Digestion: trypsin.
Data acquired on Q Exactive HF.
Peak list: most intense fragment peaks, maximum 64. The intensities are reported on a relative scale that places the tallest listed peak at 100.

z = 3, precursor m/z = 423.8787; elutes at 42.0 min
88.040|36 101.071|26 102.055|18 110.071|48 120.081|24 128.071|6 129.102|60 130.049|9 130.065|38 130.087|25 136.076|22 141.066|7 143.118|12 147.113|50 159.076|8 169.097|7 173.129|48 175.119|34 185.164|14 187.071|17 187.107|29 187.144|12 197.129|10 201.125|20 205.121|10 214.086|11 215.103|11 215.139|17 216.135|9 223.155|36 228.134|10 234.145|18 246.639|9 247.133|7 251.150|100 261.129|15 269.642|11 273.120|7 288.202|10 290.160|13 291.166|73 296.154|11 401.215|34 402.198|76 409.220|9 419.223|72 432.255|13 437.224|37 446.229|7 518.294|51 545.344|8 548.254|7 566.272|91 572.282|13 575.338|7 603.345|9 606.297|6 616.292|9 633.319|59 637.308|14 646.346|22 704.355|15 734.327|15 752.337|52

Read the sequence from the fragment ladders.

From precursor m/z 423.8787 and charge 3+, the neutral mass comes to 1268.614 Da.

From a start of water plus a proton (19.018), the y ions read from the C-terminal end:
y1 147.113: +128.095 = K
y2 234.145: +87.032 = S
y3 291.166: +57.021 = G
y4 419.223: +128.057 = Q
y5 518.294: +99.071 = V
y6 633.319: +115.025 = D
y7 704.355: +71.036 = A
Delta (MH+ - last y): 565.27 = a gap of unknown composition

With a proton (1.007) as the starting point, the b ladder from the N-terminus reads:
b2 251.150: +250.143 = perhaps H + L/I (order unknown)
b3 437.224: +186.074 = W
b4 566.272: +129.048 = E
b5 637.308: +71.036 = A
b6 752.337: +115.029 = D

So far the sequence reads [250.143 Da]WEADVQGSK, with masses in place of the unread parts.

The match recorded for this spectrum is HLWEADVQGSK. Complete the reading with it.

250.143 Da is HL, whose residues add up to 250.143.
Peptide mass: 1268.615 Da (calculated).

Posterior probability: 99%
Marked peaks: imm. D at 88.040; imm. Q at 101.071; imm. E at 102.055; imm. H at 110.071; y1-H2O at 129.102; y1-NH3 at 130.087; y1 at 147.113; int(AD-CO) at 159.076; int(AD) at 187.071; int(DV-CO) at 187.107; int(DV) at 215.103; y2-H2O at 216.135; a2 at 223.155; int(VQ) at 228.134; y2 at 234.145; b2 at 251.150; int(QGS) at 273.120; y3 at 291.166; y4-H2O at 401.215; y4-NH3 at 402.198; y4 at 419.223; b3 at 437.224; y5 at 518.294; b4-H2O at 548.254; b4 at 566.272; y6-NH3 at 616.292; y6 at 633.319; b5 at 637.308; y7 at 704.355; b6-H2O at 734.327; b6 at 752.337